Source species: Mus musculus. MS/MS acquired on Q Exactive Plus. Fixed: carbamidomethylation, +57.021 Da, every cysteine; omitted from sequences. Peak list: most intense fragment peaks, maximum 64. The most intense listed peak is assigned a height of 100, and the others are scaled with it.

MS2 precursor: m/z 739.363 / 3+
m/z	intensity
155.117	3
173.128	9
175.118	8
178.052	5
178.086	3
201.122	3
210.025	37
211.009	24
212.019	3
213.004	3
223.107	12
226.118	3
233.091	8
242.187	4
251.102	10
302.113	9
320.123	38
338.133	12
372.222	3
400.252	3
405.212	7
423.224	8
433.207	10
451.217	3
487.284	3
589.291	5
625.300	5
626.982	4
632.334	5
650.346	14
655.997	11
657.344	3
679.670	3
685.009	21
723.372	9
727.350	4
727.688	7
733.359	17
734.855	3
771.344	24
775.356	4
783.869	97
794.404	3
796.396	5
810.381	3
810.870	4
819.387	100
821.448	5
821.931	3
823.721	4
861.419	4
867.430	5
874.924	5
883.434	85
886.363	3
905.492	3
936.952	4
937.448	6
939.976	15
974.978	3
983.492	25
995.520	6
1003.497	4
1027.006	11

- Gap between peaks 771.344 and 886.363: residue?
  The gap comes to 115.019. The residue that fits is aspartate (D), residue mass 115.027.

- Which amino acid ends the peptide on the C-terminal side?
  Arginine, written R.

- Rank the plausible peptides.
  YSSIKAPANRELDCFSTTR
Chance of being right: 99%
Also possible: nothing close

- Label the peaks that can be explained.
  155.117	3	?
173.128	9	int(SI-CO)
175.118	8	y1
178.052	5	?
178.086	3	?
201.122	3	int(SI)
210.025	37	?
211.009	24	?
212.019	3	?
213.004	3	?
223.107	12	a2
226.118	3	?
233.091	8	b2-H2O
242.187	4	int(IK)
251.102	10	b2
302.113	9	?
320.123	38	b3-H2O
338.133	12	b3
372.222	3	?
400.252	3	int(SIKA)
405.212	7	?
423.224	8	a4
433.207	10	b4-H2O
451.217	3	b4
487.284	3	?
589.291	5	?
625.300	5	?
626.982	4	y16^3
632.334	5	b6-H2O
650.346	14	b6
655.997	11	y17^3
657.344	3	b12-NH3^2
679.670	3	?
685.009	21	y18^3
723.372	9	b13^2
727.350	4	?
727.688	7	?
733.359	17	precursor-H2O^3
734.855	3	?
771.344	24	y6
775.356	4	y13-NH3^2
783.869	97	y13^2
794.404	3	?
796.396	5	?
810.381	3	y14-H2O^2
810.870	4	y14-NH3^2
819.387	100	y14^2
821.448	5	?
821.931	3	?
823.721	4	?
861.419	4	?
867.430	5	?
874.924	5	y15-NH3^2
883.434	85	y15^2
886.363	3	y7
905.492	3	?
936.952	4	?
937.448	6	?
939.976	15	y16^2
974.978	3	y17-NH3^2
983.492	25	y17^2
995.520	6	?
1003.497	4	?
1027.006	11	y18^2